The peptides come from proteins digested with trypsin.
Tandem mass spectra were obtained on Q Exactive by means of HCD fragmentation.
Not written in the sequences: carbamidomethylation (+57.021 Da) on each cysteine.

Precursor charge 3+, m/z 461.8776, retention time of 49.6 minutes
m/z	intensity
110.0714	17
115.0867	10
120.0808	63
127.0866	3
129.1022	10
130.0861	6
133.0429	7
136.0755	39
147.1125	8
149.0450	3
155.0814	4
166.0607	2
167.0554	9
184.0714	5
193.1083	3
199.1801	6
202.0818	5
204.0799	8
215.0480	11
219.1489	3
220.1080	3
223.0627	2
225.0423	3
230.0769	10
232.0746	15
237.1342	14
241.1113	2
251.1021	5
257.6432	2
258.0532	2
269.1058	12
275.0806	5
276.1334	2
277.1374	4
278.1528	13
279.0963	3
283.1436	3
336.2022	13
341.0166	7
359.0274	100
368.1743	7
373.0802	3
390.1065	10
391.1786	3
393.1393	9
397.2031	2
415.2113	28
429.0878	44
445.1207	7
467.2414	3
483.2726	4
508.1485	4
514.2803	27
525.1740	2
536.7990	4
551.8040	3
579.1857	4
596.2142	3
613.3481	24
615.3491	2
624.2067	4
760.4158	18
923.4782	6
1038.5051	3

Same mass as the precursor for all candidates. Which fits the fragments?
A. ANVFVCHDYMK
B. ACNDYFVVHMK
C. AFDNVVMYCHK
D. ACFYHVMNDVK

B
Matches among the b and y ions: 2 for A, 11 for B, 1 for C and 2 for D.

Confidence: 0.99
Explained peaks: immonium F 120.0808 | immonium Y 136.0755 | y3 415.2113 | y4 514.2803 | y5 613.3481 | y6 760.4158 | immonium H 110.0714 | b2 232.0746 | internal VH 237.1342 | internal VVH 336.2022 | y2 278.1528 | internal HM 269.1058 | internal CND 390.1065 | internal ND 230.0769 | y1-H2O 129.1022 | internal NDY 393.1393 | a2 204.0799 | y1 147.1125 | internal VHM 368.1743 | immonium C(cam) 133.0429 | y7 923.4782 | y1-NH3 130.0861 | internal DY-CO 251.1021 | internal CN 275.0806 | internal ND-CO 202.0818 | internal FVVH 483.2726 | b5 624.2067 | a5 596.2142 | y8 1038.5051 | internal VVHM 467.2414 | internal DY 279.0963 | y4²⁺ 257.6432 | y3-H2O 397.2031 | internal HM-CO 241.1113